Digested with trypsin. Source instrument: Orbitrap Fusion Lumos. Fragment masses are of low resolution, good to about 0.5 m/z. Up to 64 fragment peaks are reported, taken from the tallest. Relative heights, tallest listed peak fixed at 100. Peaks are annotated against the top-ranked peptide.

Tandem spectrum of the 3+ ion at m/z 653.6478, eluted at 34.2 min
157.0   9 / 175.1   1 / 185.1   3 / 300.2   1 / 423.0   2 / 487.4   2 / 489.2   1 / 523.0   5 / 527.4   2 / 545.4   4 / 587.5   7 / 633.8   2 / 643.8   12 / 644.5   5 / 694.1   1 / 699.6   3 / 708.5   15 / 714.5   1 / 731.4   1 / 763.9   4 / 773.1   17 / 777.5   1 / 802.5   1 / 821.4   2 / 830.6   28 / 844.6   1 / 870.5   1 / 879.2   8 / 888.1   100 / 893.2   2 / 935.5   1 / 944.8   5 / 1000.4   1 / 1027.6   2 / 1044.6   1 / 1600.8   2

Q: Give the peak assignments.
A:
m/z 888.1: y(15)++
m/z 830.6: y(14)++
m/z 773.1: y(13)++
m/z 708.5: y(12)++
m/z 643.8: y(11)++
m/z 157.0: y(1)-H2O or a(2)
m/z 879.2: y(15)-H2O++
m/z 587.5: y(10)++
m/z 944.8: y(16)++
m/z 523.0: y(9)++
m/z 545.4: y(4)
m/z 763.9: y(13)-H2O++
m/z 185.1: b(2)
m/z 893.2: b(16)++
m/z 821.4: y(14)-H2O++
m/z 300.2: b(3)
m/z 1044.6: y(9)
m/z 175.1: y(1)

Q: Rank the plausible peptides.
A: ALDDEELEAELADVRDR (prob. 0.99)

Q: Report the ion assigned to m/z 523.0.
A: m/z: 523.0 | Ion: y(9)++ | Description: the last 9 residues (AELADVRDR), charge 2+

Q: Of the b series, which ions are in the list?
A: b2, b3 and b16.